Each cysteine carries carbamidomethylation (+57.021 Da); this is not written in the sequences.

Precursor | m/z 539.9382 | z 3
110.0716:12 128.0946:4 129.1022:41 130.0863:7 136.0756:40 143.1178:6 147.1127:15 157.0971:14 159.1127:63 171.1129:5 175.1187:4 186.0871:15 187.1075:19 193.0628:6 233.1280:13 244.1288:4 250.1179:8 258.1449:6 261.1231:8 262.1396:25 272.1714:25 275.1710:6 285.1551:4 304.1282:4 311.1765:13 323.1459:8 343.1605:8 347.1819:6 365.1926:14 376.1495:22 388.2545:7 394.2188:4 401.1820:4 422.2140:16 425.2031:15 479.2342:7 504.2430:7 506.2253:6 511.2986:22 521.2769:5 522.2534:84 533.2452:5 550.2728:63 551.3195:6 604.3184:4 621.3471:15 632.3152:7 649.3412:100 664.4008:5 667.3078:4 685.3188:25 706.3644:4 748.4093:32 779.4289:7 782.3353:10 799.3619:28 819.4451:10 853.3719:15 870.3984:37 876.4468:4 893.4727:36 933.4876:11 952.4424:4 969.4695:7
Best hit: NLHGGAVVANYPYDK [very strong]
Modifications: none | Elemental formula: C73H108N20O22 | Calculated monoisotopic mass: 1616.7947 Da | Explained intensity: 73% | Cleavages seen: 12 of 14 | Protein match: Carboxypeptidase N catalytic chain (CPN1, P15169) | Order not fixed by the main ion series: N1-H3
Ion assignments: 110.0716 (imm(H)), 129.1022 (y1-H2O), 130.0863 (y1-NH3), 136.0756 (imm(Y)), 143.1178 (internal AV-CO), 147.1127 (y1), 171.1129 (internal AV), 186.0871 (internal AN), 233.1280 (internal YP-CO), 244.1288 (y2-H2O), 261.1231 (internal YP), 262.1396 (y2), 285.1551 (internal VAN), 323.1459 (internal HGGA), 343.1605 (y5(2+)), 347.1819 (b3-H2O), 365.1926 (b3), 376.1495 (internal PYD), 394.2188 (a4), 422.2140 (b4), 425.2031 (y3), 479.2342 (b5), 504.2430 (y4-H2O), 522.2534 (y4), 533.2452 (b6-NH3), 550.2728 (b6), 621.3471 (a7), 632.3152 (b7-NH3), 649.3412 (b7), 667.3078 (y5-H2O), 685.3188 (y5), 748.4093 (b8), 782.3353 (y6-NH3), 799.3619 (y6), 819.4451 (b9), 853.3719 (y7-NH3), 870.3984 (y7), 933.4876 (b10), 952.4424 (y8-NH3), 969.4695 (y8)

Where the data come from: The sample was taken from Homo sapiens. The sample: extract: depleted plasma, basic reversed-phase peptide fraction; fraction: 6. Fragmentation used: HCD.